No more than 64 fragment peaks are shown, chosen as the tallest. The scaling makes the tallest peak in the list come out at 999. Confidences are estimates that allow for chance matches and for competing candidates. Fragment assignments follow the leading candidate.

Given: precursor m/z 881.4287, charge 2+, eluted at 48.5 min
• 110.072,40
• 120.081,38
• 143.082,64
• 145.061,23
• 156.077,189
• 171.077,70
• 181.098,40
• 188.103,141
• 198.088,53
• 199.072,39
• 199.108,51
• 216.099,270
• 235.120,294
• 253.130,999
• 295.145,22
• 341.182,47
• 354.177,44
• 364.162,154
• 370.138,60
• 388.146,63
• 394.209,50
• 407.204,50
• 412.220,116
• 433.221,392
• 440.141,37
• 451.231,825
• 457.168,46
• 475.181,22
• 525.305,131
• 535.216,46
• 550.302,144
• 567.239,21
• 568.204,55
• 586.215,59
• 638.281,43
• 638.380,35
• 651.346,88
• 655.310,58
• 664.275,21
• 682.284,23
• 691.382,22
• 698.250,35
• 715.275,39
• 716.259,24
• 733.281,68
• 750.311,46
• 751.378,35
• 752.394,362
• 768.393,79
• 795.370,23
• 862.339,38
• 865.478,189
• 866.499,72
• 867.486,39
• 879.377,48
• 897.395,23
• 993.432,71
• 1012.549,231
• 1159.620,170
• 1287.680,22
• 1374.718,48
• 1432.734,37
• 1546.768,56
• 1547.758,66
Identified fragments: 156.077 y1 +H, 253.130 y2 +P, 354.177 y3 +T, 451.231 y4 +P, 550.302 y5 +V, 651.346 y6 +T, 752.394 y7 +T, 865.478 y8 +I, 1012.549 y9 +F, 1159.620 y10 +F, 1287.680 y11 +Q, 1374.718 y12 +S, 1546.768 y14 +N(deam)G, 216.099 b2 +NT, 388.146 b4 +N(deam)G, 475.181 b5 +S, 750.311 b7 +QF, 235.120 y2-H2O, 433.221 y4-H2O, 198.088 b2-H2O, 199.072 b2-NH3, 370.138 b4-H2O, 457.168 b5-H2O, 586.215 b6-NH3, 733.281 b7-NH3, 879.377 b8-H2O, 993.432 b9-NH3, 188.103 a2, 145.061 internal GS, 181.098 internal PT-H2O, 199.108 internal PT, 295.145 internal FF, 110.072 Imm-H, 120.081 Imm-F, 1547.758 y14 isotope
Possible peptides:
1. NTN(deam)GSQFFITTVPTPH: 99%
Modified residues: deamidation on N3
Elemental formula: C79H116N20O26
Theoretical neutral mass: 1760.8370 Da
Precursor mass error: +3.3 ppm
Backbone bonds with an ion: 13 of 15
Precursor neutral mass: 1760.843 Da
Residues the ladder does not order: N1-T2, N3-G4

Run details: Organism of origin: Homo sapiens. Peptides were fragmented with HCD.